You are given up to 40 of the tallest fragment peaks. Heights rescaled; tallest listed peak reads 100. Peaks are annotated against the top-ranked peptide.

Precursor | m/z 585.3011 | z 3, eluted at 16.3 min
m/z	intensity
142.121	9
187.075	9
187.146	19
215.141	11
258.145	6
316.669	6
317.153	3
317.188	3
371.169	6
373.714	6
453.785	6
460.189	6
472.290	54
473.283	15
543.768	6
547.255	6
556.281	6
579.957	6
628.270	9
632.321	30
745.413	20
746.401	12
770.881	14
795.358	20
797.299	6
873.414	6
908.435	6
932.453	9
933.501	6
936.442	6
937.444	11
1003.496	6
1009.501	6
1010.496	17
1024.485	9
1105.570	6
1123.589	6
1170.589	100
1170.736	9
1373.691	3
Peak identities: y4 at 472.290 | y5 at 632.321 | y5²⁺ at 316.669 | y6 at 745.413 | b2 at 215.141 | b11 at 1009.501 | b12-NH3 at 1105.570 | a2 at 187.146 | GEIC(+57.02) internal at 460.189
Peptide call: ITPAPNTGAGEIC(+57.02)PISR
Confidence: 90%
Mass error: -0.8 ppm | Observed mass: 1752.881 Da

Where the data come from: The sample: organism: Schwanniomyces etchellsii; strain: CECT 11406; material: yeast cells. Enzyme: trypsin. The peptides were measured on TripleTOF 6600+.